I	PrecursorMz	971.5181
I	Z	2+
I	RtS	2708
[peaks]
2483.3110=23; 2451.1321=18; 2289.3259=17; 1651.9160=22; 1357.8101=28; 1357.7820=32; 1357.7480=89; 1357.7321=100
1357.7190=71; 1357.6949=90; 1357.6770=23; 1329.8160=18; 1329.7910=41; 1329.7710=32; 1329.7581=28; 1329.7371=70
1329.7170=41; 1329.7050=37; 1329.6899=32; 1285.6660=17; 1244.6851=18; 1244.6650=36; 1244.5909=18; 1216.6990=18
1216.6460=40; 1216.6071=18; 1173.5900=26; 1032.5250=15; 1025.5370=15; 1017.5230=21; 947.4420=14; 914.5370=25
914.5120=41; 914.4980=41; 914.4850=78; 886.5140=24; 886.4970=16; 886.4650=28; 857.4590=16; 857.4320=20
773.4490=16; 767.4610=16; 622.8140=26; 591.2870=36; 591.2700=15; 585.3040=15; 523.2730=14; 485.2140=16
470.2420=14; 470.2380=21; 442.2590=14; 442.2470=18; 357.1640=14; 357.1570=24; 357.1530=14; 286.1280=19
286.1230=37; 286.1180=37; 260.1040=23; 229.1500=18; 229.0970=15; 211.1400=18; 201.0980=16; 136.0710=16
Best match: MRMATPLLMQALPMGALP
Est. probability: 90%
Could also be: none
Theoretical neutral mass: 1941.0072 Da
Mass error: +7.4 ppm
Matched intensity: 22%
Cleavages seen: 7 of 17
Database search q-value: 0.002
Source protein: HLA class II histocompatibility antigen gamma chain (CD74, P04233)
Protein positions: 107-124
Organism: Homo sapiens
Measured neutral mass: 1941.022 Da
Order taken from the database: M1-T5, P6-L8, P13-A16, L17-P18
Fragment annotation:
* 211.1400 = y2-H2O
* 229.1500 = y2
* 523.2730 = b9++
* 585.3040 = y6
* 591.2700 = b5
* 622.8140 = b11++
* 857.4320 = b16++
* 886.4970 = a8
* 914.4980 = b8
* 1173.5900 = b10
* 1216.6460 = a11
* 1244.6650 = b11
* 1329.7170 = a12
* 1357.7190 = b12

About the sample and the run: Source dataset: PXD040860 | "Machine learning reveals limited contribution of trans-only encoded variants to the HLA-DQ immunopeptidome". The biological source of the sample is Homo sapiens. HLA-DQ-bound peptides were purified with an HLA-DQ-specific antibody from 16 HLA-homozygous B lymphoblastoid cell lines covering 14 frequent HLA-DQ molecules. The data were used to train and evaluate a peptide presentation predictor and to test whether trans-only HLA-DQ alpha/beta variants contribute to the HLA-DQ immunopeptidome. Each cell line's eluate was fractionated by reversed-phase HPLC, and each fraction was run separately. Conditions of this sample: run type: fraction series; strain: IHW09093; material: HLA-homozygous B lymphoblastoid cells; medium: RPMI with 15% fetal bovine serum and sodium pyruvate; extract: HLA-DQ-bound peptides (SPVL3 antibody affinity eluate); fraction: RP-HPLC fraction 28. The peptides were analyzed without enzymatic digestion. The spectra were recorded on TripleTOF 5600.